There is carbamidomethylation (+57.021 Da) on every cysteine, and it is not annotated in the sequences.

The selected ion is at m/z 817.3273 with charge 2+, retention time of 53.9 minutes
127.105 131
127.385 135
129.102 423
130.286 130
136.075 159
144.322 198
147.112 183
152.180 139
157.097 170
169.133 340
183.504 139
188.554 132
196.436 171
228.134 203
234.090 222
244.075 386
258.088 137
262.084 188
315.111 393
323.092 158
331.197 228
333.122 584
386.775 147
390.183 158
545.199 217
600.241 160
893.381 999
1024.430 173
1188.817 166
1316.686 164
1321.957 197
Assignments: y1 at 147.112, y8 at 893.381, y9 at 1024.430, b2 at 262.084, b3 at 333.122, y1-18 at 129.102, b2-18 at 244.075, b3-18 at 315.111, a2 at 234.090, int. PC at 258.088, int. PCTAD at 545.199, Imm-Y at 136.075
Suggested sequence: CTAYNMPCTADMAK - 0.90
Modifications: only the fixed ones; Molecular formula: C65H104N18O23S4; Monoisotopic mass: 1632.6405 Da; Share of listed intensity explained: 55%; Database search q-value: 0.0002; Protein: SEC24 homolog C, COPII coat complex component (sec24c, A0A671WJJ9); Organism: Sparus aurata; Order not shown by the fragments: C1-T2, Y4-N5, P7-A13

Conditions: Organism(s): Sparus aurata. Conditions of this sample: material: skin mucus; treatment: hypoxia. The proteins had been digested by trypsin. The data come from Q Exactive.